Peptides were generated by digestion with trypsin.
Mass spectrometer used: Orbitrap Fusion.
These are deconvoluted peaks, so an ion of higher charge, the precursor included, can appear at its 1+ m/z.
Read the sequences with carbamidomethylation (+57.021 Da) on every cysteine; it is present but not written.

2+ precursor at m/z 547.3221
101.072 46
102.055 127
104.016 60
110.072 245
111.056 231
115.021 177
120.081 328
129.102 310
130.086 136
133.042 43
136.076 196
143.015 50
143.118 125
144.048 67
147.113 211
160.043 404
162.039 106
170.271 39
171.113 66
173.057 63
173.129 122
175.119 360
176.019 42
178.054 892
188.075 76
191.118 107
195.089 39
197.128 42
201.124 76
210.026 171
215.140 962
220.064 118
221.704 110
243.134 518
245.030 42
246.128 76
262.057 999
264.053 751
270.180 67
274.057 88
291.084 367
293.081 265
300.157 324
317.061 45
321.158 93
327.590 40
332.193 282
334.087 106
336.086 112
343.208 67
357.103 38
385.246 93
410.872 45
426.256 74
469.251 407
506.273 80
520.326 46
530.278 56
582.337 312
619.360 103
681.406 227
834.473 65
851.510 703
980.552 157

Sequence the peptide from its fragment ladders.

The precursor's neutral mass is 1092.630 Da, given m/z 547.3221 and charge 2+.

The y ions, taken from the C-terminus, build up from water plus a proton (19.018):
y1 147.113: +128.095 = K
y3 332.193: +185.080 = possibly A + N, or G + Q
y4 469.251: +137.058 = H
y5 582.337: +113.086 = L/I
y6 681.406: +99.069 = V
y8 851.510: +170.104 = possibly A + V, or G + L/I
y9 980.552: +129.042 = E
From the end of the y ladder to the whole peptide (MH+): 113.08 = L/I

Reading the b ions from the N-terminus, with a proton (1.007) as the start:
b2 243.134: +242.127 = possibly E + L/I, or K + N
b3 300.157: +57.023 = G

The complement of y 681.406 lies 113.08 from b 300.157: L/I

That gives LEGLVLH<gap 185.080>K; these steps do not settle the rest. Any L could be I.

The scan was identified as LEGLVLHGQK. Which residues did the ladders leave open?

185.080: GQ, 185.080 by calculation
The peptide's calculated mass is 1092.629 Da.

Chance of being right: 99%
Fragment matches:
mz,ion
101.072,imm. Q
102.055,imm. E
110.072,imm. H
129.102,y1-18
130.086,y1-17
147.113,y1
215.140,a2
243.134,b2
270.180,int(GLV)
300.157,b3
332.193,y3
426.256,y8^2+
469.251,y4
582.337,y5
681.406,y6
851.510,y8
980.552,y9